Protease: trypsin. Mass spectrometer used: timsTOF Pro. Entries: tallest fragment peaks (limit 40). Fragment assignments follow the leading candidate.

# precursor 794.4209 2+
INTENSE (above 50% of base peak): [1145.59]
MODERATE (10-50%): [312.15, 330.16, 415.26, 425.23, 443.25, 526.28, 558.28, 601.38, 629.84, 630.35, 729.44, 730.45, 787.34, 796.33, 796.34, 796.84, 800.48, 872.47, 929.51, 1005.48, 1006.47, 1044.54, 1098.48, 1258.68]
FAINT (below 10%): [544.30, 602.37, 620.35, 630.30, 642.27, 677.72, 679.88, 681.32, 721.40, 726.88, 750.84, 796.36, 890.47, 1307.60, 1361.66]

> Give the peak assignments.
312.15  b_3-H2O
330.16  b_3
425.23  b_4-H2O
443.25  b_4
526.28  b_5-H2O
544.30  b_5
601.38  y_5
629.84  y_11^2+
721.40  y_13-NH3^2+
729.44  y_6
800.48  y_7
929.51  y_8
1044.54  y_9
1098.48  b_10-H2O
1145.59  y_10
1258.68  y_11

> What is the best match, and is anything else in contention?
ETVITDEAQELIVK (firm)

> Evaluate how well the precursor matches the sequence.
From the calculated m/z, 794.4274, an error of -8.2 ppm follows.

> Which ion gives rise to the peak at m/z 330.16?
The identity of the m/z 330.16 peak is b_3: the first 3 residues (ETV), charge 1+.

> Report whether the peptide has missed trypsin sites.
Count: 0.

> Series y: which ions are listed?
y5, y6, y7, y8, y9, y10 and y11.